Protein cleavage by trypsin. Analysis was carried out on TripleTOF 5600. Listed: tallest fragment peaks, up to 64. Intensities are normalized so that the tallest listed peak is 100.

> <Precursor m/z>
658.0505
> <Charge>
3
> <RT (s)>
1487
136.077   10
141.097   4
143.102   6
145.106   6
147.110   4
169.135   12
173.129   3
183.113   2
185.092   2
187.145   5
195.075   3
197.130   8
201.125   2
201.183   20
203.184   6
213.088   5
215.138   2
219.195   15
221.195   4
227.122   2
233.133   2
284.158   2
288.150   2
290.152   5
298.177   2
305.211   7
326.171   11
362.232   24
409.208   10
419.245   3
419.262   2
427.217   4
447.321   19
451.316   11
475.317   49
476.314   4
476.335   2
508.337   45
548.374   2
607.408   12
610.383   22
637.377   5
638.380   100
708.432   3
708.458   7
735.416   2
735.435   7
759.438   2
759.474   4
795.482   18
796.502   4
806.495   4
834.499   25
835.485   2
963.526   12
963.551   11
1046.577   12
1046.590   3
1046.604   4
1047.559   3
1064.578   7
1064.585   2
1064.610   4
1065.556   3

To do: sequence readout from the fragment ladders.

Charge 3+ and m/z 658.0505 put the neutral mass of the precursor at 1971.130 Da.

Stepping through the y ions from the C-terminus, beginning from water plus a proton (19.018):
y1 451.316: +432.298 = K(+304.21)
y2 508.337: +57.021 = G
y3 607.408: +99.071 = V
y4 708.458: +101.050 = T
y5 795.482: +87.024 = S
Delta (MH+ - last y): 1176.65 = residues not identified by this step

b-ion series, N-terminus onward, starting at 1.007 (a proton):
b1 362.232: +361.225 = G with the terminal +304.21
b2 475.317: +113.085 = L/I
b3 638.380: +163.063 = Y
b4 735.435: +97.055 = P
b5 834.499: +99.064 = V
b6 963.551: +129.052 = E
b7 1064.585: +101.034 = T

The complement of y 795.482 lies 113.08 from b 1064.585: L/I

This spectrum was matched to [+304.2054]-GLYPVETISTVGK[+304.2054], which has a computed mass of 1971.150 Da. Caveat: nothing in these steps tells L from I.

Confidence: very strong
Interpreted peaks:
451.316 y1
508.337 y2
607.408 y3
708.458 y4
795.482 y5
362.232 b1
475.317 b2
638.380 b3
735.435 b4
834.499 b5
963.551 b6
1064.585 b7
1046.577 b7-18
447.321 a2
610.383 a3
169.135 internal-PV-28
173.129 internal-IS-28
183.113 internal-IS-18
187.145 internal-TI-28
197.130 internal-PV
201.125 internal-IS
215.138 internal-TI
326.171 internal-PVE
427.217 internal-PVET
136.077 Y immonium
305.211 whole tag